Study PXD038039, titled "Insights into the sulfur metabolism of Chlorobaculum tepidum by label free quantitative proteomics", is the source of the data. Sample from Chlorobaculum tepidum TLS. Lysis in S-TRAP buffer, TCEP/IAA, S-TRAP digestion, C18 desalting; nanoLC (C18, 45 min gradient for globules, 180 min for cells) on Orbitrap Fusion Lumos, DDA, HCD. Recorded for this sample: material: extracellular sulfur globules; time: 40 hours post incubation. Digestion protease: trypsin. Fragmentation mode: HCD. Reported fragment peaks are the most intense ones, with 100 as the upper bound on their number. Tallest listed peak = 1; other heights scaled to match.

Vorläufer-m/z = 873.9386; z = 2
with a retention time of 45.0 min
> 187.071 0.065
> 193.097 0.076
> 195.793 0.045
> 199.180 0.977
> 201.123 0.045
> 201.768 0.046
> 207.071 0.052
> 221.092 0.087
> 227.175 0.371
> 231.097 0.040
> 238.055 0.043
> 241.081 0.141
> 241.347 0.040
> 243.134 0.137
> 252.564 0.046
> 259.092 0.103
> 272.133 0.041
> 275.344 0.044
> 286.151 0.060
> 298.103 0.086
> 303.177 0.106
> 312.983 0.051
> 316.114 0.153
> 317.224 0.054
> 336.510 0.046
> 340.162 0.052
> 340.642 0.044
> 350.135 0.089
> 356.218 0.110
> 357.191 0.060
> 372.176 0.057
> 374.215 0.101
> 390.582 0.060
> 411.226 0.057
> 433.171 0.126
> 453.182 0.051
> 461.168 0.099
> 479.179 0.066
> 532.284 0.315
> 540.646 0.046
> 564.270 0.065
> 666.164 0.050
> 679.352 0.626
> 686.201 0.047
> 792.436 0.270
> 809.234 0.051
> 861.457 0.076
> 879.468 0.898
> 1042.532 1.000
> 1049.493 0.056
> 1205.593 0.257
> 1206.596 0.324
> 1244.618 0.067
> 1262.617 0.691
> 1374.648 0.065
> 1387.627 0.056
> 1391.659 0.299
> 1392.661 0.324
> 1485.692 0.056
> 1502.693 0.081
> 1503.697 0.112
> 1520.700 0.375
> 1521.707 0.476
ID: LIEEGYYSIFGTAGAR [0.99]
Modified residues: none
Calculated mass: 1745.8625 Da
Precursor mass error: +0.1 ppm
Share of listed intensity explained: 85%
Backbone bonds with an ion: 11 of 15
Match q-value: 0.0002
Protein: Aconitate hydratase B (acn, Q8KEY9)
Residues: 743-758
Annotated peaks: y3 at 303.177; y4 at 374.215; y6 at 532.284; y7 at 679.352; y8 at 792.436; y9 at 879.468; y10 at 1042.532; y11 at 1205.593; y12 at 1262.617; y13 at 1391.659; y14 at 1520.700; b2 at 227.175; b3 at 356.218; y3-NH3 at 286.151; y4-NH3 at 357.191; y9-H2O at 861.457; y14-H2O at 1502.693; a2 at 199.180; EG internal at 187.071; GY-CO internal at 193.097; SI internal at 201.123; GY internal at 221.092; EE-CO internal at 231.097; EE-H2O internal at 241.081; IE internal at 243.134; EE internal at 259.092; EEG-H2O internal at 298.103; EEG internal at 316.114; EGY internal at 350.135; IEE internal at 372.176; EEGY internal at 479.179; y11 isotope at 1206.596; y13 isotope at 1392.661; y14-H2O isotope at 1503.697; y14 isotope at 1521.707